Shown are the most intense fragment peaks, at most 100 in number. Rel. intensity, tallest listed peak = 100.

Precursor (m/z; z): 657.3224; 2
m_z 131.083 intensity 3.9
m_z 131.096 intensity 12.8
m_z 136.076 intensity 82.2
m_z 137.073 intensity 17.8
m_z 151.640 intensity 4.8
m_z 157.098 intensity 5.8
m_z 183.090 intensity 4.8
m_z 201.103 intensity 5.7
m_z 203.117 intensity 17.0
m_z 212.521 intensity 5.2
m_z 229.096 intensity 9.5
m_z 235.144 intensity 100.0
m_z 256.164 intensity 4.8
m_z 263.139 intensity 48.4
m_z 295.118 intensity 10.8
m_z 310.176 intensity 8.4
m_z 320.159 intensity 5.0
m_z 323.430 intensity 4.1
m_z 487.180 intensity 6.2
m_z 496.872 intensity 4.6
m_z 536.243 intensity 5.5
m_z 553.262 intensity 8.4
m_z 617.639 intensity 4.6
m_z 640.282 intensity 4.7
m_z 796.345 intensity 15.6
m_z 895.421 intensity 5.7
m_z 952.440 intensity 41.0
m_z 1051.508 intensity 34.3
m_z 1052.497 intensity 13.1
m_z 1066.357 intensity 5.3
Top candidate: YVVGVNEQDYK
Confidence: 0.99
Could also be: n/a
Formula: C59H88N14O20
Calculated mass: 1312.6299 Da
Mass error: +0.2 ppm
Matched intensity: 73%
Backbone bonds with an ion: 6 of 10
Order taken from the database: Y1-V2, N6-E7, Q8-D9, Y10-K11
Matched peaks: {"136.076": "imm. Y", "157.098": "int. VG", "235.144": "a2", "256.164": "int. VVG", "263.139": "b2", "310.176": "y2", "487.180": "int. NEQD", "536.243": "y4-NH3", "553.262": "y4", "796.345": "y6", "895.421": "y7", "952.440": "y8", "1051.508": "y9"}

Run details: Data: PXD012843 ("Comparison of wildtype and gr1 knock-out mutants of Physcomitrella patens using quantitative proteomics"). The sample originates from Physcomitrium patens. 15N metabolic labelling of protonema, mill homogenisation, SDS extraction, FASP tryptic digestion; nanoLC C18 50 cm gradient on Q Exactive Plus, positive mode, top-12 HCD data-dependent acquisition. Conditions of this sample: material: protonema; treatment: high light; time: 1 h; mixed genotypes: wild type background (plastid roGFP2 sensor line) and gr1 knockout. Peptides were generated by digestion with trypsin. Precursor fragmentation: HCD.